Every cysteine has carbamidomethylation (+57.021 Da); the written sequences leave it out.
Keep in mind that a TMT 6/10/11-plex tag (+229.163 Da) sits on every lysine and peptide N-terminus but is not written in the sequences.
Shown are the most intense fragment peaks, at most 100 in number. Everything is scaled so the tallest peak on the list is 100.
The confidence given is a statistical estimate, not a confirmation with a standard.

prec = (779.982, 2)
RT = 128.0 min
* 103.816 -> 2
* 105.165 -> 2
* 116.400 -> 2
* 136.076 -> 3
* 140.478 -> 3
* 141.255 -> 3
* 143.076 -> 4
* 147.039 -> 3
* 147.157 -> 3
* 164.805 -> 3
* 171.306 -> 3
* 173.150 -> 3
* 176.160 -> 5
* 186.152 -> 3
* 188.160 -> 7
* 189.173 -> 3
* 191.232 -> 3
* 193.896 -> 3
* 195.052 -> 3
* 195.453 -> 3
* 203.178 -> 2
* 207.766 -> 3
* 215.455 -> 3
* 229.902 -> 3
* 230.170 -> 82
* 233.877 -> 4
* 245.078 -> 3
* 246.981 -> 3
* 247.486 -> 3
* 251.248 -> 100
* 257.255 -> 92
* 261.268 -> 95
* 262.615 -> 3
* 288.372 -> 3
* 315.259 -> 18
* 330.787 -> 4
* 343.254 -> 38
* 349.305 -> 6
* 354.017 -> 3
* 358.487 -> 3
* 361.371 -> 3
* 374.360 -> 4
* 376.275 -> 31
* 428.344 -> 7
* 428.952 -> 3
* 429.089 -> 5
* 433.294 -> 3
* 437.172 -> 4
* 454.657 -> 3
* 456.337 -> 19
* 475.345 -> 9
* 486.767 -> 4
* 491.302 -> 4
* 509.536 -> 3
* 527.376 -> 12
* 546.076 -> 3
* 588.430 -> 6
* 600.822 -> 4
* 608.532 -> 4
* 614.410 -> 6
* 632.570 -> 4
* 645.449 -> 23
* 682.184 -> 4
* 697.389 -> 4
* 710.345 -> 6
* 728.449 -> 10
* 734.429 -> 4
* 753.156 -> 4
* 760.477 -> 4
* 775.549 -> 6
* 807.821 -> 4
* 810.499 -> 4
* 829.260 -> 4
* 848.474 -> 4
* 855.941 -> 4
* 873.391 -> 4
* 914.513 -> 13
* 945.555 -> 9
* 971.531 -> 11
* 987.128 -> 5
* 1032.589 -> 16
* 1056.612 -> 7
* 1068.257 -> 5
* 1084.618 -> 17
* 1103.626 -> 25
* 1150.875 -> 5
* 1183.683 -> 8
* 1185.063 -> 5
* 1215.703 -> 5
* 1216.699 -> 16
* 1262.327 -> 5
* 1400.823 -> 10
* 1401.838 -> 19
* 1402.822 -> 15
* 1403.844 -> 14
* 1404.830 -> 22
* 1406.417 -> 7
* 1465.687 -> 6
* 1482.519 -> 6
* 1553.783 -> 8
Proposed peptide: LIASGGADGLVK (very strong)
Modifications: only the fixed ones
Bond coverage: 10 of 11
Taxon: Mytilus galloprovincialis
Stretches of unproven order: none
Fragment ions:
m/z 376.275: y1
m/z 475.345: y2
m/z 588.430: y3
m/z 645.449: y4
m/z 760.477: y5
m/z 945.555: y8
m/z 1032.589: y9
m/z 1103.626: y10
m/z 1216.699: y11
m/z 343.254: b1
m/z 456.337: b2
m/z 527.376: b3
m/z 614.410: b4
m/z 728.449: b6
m/z 914.513: b8
m/z 971.531: b9
m/z 1084.618: b10
m/z 1183.683: b11
m/z 315.259: a1
m/z 428.344: a2
m/z 230.170: whole tag

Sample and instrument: Biological source: Mytilus galloprovincialis. Recorded for this sample: run type: fraction series; material: gills; mixed conditions: control, solvent control (acetone) and TDCPP 10 µg/L at 7 and 28 days; extract: high pH reversed-phase peptide fraction; fraction: fraction 6. Peptides were generated by digestion with trypsin. Measured on LTQ Orbitrap Elite.